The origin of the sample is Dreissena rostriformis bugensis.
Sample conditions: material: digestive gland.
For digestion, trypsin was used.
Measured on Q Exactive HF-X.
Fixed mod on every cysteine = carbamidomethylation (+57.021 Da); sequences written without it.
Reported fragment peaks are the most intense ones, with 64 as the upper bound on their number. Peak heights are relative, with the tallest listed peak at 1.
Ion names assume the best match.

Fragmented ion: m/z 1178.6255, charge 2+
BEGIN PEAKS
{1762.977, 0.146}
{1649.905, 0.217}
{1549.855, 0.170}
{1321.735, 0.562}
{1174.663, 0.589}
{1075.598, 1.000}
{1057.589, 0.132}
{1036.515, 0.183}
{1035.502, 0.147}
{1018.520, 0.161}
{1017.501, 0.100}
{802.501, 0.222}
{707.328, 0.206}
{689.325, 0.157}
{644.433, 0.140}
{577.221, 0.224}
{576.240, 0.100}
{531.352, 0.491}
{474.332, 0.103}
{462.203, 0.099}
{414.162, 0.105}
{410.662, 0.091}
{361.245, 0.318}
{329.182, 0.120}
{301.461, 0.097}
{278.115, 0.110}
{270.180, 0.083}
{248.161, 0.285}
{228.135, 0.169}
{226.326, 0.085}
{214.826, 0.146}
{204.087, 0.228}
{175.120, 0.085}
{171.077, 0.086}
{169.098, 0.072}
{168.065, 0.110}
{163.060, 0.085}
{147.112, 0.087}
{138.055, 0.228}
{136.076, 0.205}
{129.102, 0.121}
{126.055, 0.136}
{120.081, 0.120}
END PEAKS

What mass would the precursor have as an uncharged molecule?
(m/z − 1.00728) × 2 = 2355.236 Da.

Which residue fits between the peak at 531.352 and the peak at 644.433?
Observed 113.081, residue mass 113.084, matched to leucine or isoleucine (L/I).

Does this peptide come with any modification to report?
Nope.

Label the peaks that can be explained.
147.112 = y1 +K, 248.161 = y2 +T, 361.245 = y3 +I, 474.332 = y4 +I, 531.352 = y5 +G, 644.433 = y6 +L, 802.501 = y8 +GT, 1075.598 = y11 +GSE, 1174.663 = y12 +V, 1321.735 = y13 +F, 1649.905 = y16 +TNL, 1762.977 = y17 +L, 707.328 = b7, 1035.502 = b10 +TNL, 129.102 = y1-H2O, 1057.589 = y11-H2O, 171.077 = b2-H2O, 462.203 = b5-H2O, 576.240 = b6-H2O, 577.221 = b6-NH3, 689.325 = b7-H2O, 1017.501 = b10-H2O, 228.135 = internal-NL, 278.115 = internal-YN, 329.182 = internal-NLT, 120.081 = imm(F), 136.076 = imm(Y)

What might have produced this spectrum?
- TSAGYNLTNLFVGSEGTLGIITK | confident

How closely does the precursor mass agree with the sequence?
Compared with the calculated m/z (1178.6234), the error amounts to +1.8 ppm.

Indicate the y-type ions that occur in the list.
y1, y2, y3, y4, y5, y6, y8, y11, y12, y13, y16 and y17.

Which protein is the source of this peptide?
Probable D-lactate dehydrogenase, mitochondrial (DPMN_171111, A0A9D4IDV7, Dreissena polymorpha), residues 198 to 220.